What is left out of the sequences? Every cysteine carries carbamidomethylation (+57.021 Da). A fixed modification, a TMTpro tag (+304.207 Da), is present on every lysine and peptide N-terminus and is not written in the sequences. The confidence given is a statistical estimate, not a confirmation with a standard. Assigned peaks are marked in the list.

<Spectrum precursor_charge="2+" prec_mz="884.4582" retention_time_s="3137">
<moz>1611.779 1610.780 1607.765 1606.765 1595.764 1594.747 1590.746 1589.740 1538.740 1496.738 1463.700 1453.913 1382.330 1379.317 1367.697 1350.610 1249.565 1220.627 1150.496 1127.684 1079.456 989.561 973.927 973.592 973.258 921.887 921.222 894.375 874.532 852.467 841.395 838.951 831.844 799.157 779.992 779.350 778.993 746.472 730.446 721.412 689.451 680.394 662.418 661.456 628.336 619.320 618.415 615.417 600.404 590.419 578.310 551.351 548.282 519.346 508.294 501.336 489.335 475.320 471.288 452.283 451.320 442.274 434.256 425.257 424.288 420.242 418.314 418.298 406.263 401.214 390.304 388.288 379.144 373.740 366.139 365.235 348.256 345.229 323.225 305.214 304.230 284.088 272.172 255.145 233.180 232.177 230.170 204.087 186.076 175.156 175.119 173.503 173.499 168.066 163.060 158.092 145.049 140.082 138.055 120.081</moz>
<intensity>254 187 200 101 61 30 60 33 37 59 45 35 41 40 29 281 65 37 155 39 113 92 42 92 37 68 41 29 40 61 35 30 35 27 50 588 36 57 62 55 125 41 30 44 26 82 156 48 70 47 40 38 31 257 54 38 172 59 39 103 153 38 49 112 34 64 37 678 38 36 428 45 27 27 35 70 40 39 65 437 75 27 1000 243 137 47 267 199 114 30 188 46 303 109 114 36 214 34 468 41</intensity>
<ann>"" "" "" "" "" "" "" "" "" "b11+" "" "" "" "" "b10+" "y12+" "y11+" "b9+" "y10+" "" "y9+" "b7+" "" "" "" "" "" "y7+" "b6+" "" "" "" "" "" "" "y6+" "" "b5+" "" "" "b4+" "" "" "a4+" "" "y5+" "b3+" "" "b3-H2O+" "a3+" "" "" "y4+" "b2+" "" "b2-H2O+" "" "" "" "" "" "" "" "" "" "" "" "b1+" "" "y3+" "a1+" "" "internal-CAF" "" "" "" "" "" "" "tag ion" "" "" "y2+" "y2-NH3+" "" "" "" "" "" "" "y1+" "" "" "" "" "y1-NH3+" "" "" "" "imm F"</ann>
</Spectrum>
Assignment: ITVAGQDCAFEPR
Confidence: 0.99
Mods: only the fixed ones; Calculated mass: 1766.8946 Da; Precursor error: +4.1 ppm; Intensity explained: 50%; Cleavages seen: 12 of 12; Protein match: Plexin-B2 (Plxnb2, A6K7K6); Species: Rattus norvegicus; Neutral mass: 1766.902 Da

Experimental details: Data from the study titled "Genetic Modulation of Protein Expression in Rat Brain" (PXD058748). The sample was taken from Rattus norvegicus. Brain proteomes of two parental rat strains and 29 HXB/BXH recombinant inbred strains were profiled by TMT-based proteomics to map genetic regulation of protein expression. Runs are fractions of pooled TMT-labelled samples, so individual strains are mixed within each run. Peptides were generated by digestion with trypsin. Instrument: Orbitrap Fusion; fragmentation: HCD.